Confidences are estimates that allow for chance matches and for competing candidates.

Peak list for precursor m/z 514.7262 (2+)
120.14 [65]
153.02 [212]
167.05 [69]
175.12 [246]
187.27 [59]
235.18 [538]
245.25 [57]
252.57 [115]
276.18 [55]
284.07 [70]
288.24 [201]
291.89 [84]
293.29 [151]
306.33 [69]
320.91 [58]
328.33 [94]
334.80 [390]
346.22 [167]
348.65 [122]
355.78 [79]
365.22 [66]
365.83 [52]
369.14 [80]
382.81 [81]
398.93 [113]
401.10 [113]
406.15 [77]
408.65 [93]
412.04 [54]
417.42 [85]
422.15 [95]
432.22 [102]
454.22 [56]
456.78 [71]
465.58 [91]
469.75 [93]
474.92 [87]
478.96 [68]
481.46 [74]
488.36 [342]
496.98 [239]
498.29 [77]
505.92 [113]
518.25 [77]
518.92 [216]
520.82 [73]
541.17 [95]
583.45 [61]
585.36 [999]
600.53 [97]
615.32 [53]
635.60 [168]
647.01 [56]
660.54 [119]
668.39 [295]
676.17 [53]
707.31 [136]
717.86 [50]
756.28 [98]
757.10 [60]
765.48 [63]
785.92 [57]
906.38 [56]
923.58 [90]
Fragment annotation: 120.14 (imm. F), 175.12 (y1), 235.18 (a2), 288.24 (y2), 293.29 (y5(2+)), 334.80 (y6-H3PO4(2+)), 346.22 (b3-H3PO4), 417.42 (y3), 488.36 (y4), 505.92 (prec-H2O(2+)), 541.17 (b4), 585.36 (y5), 668.39 (y6-H3PO4)
Proposed peptides:
1) DFT(ph)PAELR	very strong
Formula: C42H66N11O17P
Theoretical neutral mass: 1027.4376 Da
Backbone bonds with an ion: 5 of 7
Organism: Homo sapiens
Observed mass: 1027.438 Da
Order taken from the database: D1-T3

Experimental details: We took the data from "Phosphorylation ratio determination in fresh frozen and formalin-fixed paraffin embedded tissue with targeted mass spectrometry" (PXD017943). Biological source: Homo sapiens. Conditions of this sample: material: fresh frozen brain tissue; clinical group: glioblastoma multiforme. The experiment used Orbitrap Fusion Lumos as its mass spectrometer. Fragment m/z values are accurate only to about 0.5.